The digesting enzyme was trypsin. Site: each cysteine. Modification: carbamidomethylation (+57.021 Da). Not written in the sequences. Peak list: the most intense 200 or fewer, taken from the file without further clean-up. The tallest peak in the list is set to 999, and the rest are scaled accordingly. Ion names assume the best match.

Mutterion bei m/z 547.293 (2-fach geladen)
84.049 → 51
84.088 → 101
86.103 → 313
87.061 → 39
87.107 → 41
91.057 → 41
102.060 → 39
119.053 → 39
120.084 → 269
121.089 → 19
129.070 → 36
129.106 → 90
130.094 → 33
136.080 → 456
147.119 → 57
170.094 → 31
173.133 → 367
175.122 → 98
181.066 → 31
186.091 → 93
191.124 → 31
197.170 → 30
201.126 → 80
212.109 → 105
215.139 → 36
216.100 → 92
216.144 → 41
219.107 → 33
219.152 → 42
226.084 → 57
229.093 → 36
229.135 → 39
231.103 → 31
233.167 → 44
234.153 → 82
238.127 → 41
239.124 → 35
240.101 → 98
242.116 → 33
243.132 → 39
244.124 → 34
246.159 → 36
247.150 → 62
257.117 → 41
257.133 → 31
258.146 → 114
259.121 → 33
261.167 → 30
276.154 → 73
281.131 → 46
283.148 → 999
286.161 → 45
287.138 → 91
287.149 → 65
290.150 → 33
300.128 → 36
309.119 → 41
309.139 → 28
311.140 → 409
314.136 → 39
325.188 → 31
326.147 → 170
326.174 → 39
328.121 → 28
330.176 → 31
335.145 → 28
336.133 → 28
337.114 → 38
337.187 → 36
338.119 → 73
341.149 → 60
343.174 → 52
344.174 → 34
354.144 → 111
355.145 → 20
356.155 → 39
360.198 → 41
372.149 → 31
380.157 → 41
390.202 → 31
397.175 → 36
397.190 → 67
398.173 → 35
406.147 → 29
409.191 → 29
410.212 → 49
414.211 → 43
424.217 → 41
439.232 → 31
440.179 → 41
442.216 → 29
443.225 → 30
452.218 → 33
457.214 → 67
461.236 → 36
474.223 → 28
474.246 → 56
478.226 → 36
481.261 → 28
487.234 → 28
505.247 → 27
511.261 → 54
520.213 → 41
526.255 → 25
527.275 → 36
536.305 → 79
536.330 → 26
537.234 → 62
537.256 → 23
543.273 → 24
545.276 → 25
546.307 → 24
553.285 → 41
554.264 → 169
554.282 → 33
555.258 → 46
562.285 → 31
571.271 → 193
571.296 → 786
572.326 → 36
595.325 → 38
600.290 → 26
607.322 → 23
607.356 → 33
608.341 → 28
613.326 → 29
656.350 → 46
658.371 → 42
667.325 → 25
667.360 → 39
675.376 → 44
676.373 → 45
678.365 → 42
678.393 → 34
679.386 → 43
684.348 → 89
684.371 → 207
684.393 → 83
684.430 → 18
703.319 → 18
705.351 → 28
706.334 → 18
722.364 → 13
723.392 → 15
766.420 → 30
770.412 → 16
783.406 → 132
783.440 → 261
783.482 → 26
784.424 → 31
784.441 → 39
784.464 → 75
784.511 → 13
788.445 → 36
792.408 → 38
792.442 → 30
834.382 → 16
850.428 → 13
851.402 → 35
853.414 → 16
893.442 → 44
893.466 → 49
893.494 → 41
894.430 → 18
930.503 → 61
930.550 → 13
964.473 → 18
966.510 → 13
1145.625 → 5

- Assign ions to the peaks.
  imm. F at 120.084, imm. F M+1 at 121.089, a_1 at 136.080, y_1 at 175.122, internal NA at 186.091, internal FV-CO at 219.152, internal NN at 229.093, y_2-NH3 at 229.135, y_2 at 246.159, internal FV at 247.150, a_2 at 283.148, y_5 2+ at 286.161, internal NNA at 300.128, b_2 at 311.140, internal LPN at 325.188, internal PNN at 326.147, y_3-NH3 at 343.174, y_3 at 360.198, internal PNNA at 397.190, b_3 at 410.212, internal LPNN at 439.232, y_4-NH3 at 457.214, y_4 at 474.246, y_5-NH3 at 554.264, y_5-NH3 M+1 at 555.258, y_5 at 571.296, y_6-NH3 at 667.360, y_6 at 684.371, y_7-NH3 at 766.420, y_7 at 783.440, y_7 M+1 at 784.441, y_8 at 930.503

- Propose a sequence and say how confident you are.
    YFVLPNNAR, 99%

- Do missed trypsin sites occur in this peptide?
  Missed cleavages: none.

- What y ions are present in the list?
  y1, y2, y3, y4, y5, y6, y7 and y8.

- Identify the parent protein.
  ATP-binding protein (BB413_01760, A0A2A6XG04, Helicobacter pylori), residues 254 to 262 (shared; other genes: 7).